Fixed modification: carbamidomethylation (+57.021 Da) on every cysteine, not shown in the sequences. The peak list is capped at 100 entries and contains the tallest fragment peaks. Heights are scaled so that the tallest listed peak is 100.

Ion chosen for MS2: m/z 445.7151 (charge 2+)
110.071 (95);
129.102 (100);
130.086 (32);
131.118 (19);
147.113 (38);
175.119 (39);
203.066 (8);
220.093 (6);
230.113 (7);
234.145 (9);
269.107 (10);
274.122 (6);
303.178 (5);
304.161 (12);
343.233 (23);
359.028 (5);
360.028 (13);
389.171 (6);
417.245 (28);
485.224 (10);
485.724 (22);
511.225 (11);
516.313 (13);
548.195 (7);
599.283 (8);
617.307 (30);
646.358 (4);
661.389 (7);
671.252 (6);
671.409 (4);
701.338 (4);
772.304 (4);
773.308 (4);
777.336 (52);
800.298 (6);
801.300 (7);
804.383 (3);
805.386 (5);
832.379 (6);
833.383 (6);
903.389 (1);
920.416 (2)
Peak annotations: 147.11 (y1 +K), 343.23 (y3 +PV), 617.31 (y5 +CN), 777.34 (y6 +C), 389.17 (y6^2), 274.12 (b2 +LC), 548.20 (b4 +CN), 129.10 (y1-18), 130.09 (y1-17)
Peptide matches:
  LCCNPVK	highly likely
Elemental formula: C36H63N11O11S2 | Calculated mass: 889.4150 Da | Source protein: NAD-dependent protein deacetylase sirtuin-1 (SIRT1, Q96EB6) | Location: 500-506 | Species: Homo sapiens | Observed mass: 889.416 Da | Residues whose order the peaks leave open: C3-N4, P5-V6

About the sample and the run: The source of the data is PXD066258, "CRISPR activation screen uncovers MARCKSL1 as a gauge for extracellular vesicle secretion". The origin of the sample is Homo sapiens. Protein cleavage by trypsin. Fragment ions were generated by HCD.